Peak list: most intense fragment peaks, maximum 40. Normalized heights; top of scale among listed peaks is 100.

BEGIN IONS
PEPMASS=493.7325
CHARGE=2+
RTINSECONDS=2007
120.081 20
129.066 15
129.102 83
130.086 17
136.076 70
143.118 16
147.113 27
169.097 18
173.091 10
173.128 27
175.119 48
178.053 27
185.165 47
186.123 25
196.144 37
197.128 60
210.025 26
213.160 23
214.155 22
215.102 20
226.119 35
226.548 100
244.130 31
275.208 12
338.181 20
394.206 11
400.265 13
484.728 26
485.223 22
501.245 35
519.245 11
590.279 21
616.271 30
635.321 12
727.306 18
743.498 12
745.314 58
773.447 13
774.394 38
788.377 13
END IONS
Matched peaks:
y1+ +R: 175.119
y2+ +Y: 338.181
y3+ +Y: 501.245
y4+ +D: 616.271
y5+ +E: 745.314
y5-H2O+: 727.306
a2+: 214.155
prec-H2O++: 484.728
prec-NH3++: 485.223
immonium Y: 136.076
Leading candidate: QIEDYYR
Probability: 99%
Chemical formula: C44H63N11O15
Calculated mass: 985.4505 Da
Error: -0.1 ppm
Share of listed intensity explained: 30%
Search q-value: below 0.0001
Protein's organism: Fervidobacterium pennivorans
Observed mass: 985.450 Da

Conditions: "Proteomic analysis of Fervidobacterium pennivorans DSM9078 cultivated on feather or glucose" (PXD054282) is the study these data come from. Source species: Fervidobacterium pennivorans DSM 9078. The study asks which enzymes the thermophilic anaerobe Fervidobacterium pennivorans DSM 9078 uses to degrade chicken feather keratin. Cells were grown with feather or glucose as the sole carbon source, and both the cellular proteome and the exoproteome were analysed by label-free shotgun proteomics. Recorded for this sample: strain: DSM 9078; genome: CP003260. The digestion used trypsin. Note that the instrument was Orbitrap Exploris 480.